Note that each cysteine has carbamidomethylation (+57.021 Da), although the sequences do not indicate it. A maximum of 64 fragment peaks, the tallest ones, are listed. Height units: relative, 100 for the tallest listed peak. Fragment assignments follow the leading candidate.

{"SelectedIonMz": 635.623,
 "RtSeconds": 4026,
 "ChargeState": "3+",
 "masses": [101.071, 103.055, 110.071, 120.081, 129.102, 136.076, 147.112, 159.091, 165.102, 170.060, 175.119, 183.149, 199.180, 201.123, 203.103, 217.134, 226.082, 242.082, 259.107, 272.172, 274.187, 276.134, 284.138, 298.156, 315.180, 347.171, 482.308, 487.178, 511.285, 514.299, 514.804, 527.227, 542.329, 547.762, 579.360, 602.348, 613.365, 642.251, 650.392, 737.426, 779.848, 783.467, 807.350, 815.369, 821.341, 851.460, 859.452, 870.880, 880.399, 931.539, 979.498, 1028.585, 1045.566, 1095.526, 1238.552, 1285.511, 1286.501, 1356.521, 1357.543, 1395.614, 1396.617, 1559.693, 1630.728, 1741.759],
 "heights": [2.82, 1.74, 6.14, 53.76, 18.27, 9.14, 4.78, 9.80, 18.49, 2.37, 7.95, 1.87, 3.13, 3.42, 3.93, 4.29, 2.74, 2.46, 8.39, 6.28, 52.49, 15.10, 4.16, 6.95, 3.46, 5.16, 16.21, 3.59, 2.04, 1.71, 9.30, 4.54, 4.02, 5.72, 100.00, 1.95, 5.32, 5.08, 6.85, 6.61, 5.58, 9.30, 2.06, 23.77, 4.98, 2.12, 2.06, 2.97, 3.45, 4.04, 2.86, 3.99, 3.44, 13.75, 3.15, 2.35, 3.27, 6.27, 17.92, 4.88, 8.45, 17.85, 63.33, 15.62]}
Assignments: 120.081 F immonium, 274.187 y(2), 815.369 y(13)++, 276.134 b(2), 159.091 W immonium, 136.076 Y immonium, 259.107 b(2)-NH3, 175.119 y(1), 547.762 y(9)++, 779.848 y(12)++, 347.171 b(3), 1395.614 y(11), 870.880 y(14)-NH3++, 979.498 y(8), 101.071 Q immonium
Top hit: FQAYWDDRTEFGDVR
Probability: 0.99
Modified residues: none
Chemical formula: C86H117N23O27
Intensity explained: 32%
Backbone bonds with an ion: 7 of 14
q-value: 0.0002
Neutral mass: 1903.847 Da
Order taken from the database: F1-Q2, W5-D6, R8-D13

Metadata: Origin (species): Drosophila melanogaster. Sample details: strain: w1118; material: sperm from seminal vesicles; time: 7 days old; medium: cornmeal medium. Enzyme: trypsin. Analysis was carried out on Q Exactive.